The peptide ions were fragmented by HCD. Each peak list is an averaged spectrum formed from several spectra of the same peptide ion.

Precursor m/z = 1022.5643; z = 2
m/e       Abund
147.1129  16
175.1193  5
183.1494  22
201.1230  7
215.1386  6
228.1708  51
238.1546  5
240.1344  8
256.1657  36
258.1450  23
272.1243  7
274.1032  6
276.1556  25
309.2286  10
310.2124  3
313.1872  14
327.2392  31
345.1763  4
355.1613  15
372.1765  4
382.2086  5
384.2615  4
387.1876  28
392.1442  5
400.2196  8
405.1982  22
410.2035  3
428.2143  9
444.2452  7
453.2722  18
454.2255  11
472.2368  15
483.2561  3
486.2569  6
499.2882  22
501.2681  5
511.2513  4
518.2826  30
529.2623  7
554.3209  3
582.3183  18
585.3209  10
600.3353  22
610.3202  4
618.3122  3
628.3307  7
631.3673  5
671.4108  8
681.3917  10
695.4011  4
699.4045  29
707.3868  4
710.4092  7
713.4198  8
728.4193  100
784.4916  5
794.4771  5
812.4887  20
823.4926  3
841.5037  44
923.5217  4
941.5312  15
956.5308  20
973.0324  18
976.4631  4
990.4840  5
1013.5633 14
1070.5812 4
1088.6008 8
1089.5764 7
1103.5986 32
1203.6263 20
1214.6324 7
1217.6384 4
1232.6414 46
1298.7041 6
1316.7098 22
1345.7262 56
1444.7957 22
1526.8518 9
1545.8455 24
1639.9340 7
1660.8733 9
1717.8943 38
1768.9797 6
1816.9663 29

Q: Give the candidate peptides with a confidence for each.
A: {"VKVGDTVIEFDLPLLEEK": "99%"}

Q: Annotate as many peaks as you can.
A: 147.1129 -> y1; 201.1230 -> int(TV); 228.1708 -> b2; 258.1450 -> y2-18; 272.1243 -> int(VGD); 274.1032 -> int(GDT); 276.1556 -> y2; 309.2286 -> b3-18; 310.2124 -> b3-17; 327.2392 -> b3; 372.1765 -> int(LEE); 384.2615 -> b4; 387.1876 -> y3-18; 392.1442 -> int(EFD); 400.2196 -> int(KVGD); 405.1982 -> y3; 453.2722 -> int(PLLE); 499.2882 -> b5; 518.2826 -> y4; 582.3183 -> int(PLLEE); 600.3353 -> b6; 631.3673 -> y5; 671.4108 -> a7; 681.3917 -> b7-18; 699.4045 -> b7; 707.3868 -> b13^2; 710.4092 -> y6-18; 728.4193 -> y6; 784.4916 -> a8; 794.4771 -> b8-18; 812.4887 -> b8; 823.4926 -> y7-18; 841.5037 -> y7; 923.5217 -> b9-18; 941.5312 -> b9; 956.5308 -> y8; 973.0324 -> y17^2; 1013.5633 -> precursor-18^2; 1070.5812 -> b10-18; 1088.6008 -> b10; 1103.5986 -> y9; 1203.6263 -> b11; 1214.6324 -> y10-18; 1232.6414 -> y10; 1298.7041 -> b12-18; 1316.7098 -> b12; 1345.7262 -> y11; 1444.7957 -> y12; 1526.8518 -> b14; 1545.8455 -> y13; 1639.9340 -> b15; 1660.8733 -> y14; 1717.8943 -> y15; 1768.9797 -> b16; 1816.9663 -> y16

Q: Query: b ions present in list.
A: b2, b3, b4, b5, b6, b7, b8, b9, b10, b11, b12, b13, b14, b15 and b16.